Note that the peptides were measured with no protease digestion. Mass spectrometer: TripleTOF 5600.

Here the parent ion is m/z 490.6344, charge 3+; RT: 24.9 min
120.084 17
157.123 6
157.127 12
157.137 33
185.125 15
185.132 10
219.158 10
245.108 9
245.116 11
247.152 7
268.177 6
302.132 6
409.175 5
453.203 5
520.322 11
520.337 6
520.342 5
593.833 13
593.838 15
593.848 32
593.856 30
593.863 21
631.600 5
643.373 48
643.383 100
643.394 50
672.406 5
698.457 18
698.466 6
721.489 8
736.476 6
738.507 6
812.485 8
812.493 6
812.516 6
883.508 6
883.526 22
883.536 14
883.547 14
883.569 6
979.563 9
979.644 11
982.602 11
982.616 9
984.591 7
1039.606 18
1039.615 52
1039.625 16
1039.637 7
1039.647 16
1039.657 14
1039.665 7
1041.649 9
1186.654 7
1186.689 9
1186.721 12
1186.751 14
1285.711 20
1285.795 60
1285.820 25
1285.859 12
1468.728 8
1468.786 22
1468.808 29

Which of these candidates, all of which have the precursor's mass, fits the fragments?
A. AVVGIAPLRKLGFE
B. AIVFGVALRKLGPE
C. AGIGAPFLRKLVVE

Final answer: B, AIVFGVALRKLGPE. Tally of matched b and y ions: 0 for A, 11 for B and 1 for C.

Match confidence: 99%
Fragment assignments: 185.125 b2, 245.116 y2, 302.132 y3, 520.322 y10 2+, 593.848 y11 2+, 643.383 y12 2+, 812.493 y7, 883.536 y8, 982.602 y9, 1039.625 y10, 1186.689 y11